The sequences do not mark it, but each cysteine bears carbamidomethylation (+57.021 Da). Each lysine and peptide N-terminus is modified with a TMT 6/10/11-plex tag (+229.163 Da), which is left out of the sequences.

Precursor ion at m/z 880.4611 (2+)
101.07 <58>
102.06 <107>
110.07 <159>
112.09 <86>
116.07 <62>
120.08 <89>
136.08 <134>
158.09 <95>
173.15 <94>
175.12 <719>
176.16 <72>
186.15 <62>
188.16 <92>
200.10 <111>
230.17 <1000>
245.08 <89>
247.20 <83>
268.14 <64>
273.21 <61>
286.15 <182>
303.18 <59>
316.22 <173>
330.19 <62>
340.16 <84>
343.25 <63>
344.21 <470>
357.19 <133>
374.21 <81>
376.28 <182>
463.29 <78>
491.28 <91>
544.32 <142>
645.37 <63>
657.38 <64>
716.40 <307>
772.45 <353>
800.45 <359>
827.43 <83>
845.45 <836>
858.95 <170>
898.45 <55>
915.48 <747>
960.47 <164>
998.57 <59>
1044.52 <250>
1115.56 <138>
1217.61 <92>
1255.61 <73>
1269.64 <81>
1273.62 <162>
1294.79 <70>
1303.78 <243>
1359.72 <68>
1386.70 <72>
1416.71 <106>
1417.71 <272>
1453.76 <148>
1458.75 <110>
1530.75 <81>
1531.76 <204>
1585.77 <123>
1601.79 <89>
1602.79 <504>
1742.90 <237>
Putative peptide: NFD[Dehydrated]VLDEATGLAQR
Conf.: good
Elemental formula: C74[13C]4H123N20[15N]O25
Monoisotopic mass: 1758.9104 Da
Intensity explained: 67%
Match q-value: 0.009
Source protein: Alkyl hydroperoxide reductase C (ahpC, P0A0B5)
Protein's organism: Staphylococcus aureus
Precursor neutral mass: 1758.908 Da
Order not fixed by the main ion series: D3-L5
Peaks accounted for: immonium Q 101.07, immonium E 102.06, immonium R-NH3 112.09, immonium F 120.08, y1-NH3 158.09, y1 175.12, internal AQ 200.10, intact tag 230.17, internal DE 245.08, y2-NH3 286.15, y2 303.18, a1 316.22, b1 344.21, y3-NH3 357.19, y3 374.21, a2 463.29, b2 491.28, y5 544.32, y6 645.37, y7 716.40, a5 772.45, b5 800.45, y8-H2O 827.43, y8 845.45, b6-NH3 898.45, b6 915.48, y9 960.47, b7 1044.52, b8 1115.56, b10-H2O 1255.61, y12 1269.64, b10 1273.62, b11 1386.70, y13 1416.71

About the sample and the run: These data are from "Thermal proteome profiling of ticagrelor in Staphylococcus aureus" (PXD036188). The sample was obtained from Staphylococcus aureus. Recorded for this sample: tmt mix: ticagrelor doses and temperatures (2D thermal proteome profiling). Digestion was done with trypsin. Instrument = Q Exactive.